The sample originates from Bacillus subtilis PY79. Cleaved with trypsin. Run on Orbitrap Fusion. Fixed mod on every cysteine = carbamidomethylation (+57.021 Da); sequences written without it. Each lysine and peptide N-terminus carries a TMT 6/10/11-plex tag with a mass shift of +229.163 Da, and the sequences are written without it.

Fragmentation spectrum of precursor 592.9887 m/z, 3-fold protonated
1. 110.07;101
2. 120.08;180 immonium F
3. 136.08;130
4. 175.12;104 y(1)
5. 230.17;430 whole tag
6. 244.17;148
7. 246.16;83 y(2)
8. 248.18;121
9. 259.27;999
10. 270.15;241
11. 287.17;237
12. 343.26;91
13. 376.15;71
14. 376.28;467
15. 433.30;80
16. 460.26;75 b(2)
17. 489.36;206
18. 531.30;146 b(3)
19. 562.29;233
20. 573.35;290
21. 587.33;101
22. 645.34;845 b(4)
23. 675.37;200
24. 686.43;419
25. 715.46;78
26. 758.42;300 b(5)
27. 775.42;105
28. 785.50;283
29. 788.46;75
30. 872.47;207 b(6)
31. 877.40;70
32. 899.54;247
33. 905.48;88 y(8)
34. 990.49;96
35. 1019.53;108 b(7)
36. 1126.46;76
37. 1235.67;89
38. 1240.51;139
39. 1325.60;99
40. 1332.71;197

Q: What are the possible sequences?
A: ETANINFIGNVEAR (confidence 0.99)

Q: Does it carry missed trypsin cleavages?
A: None were missed.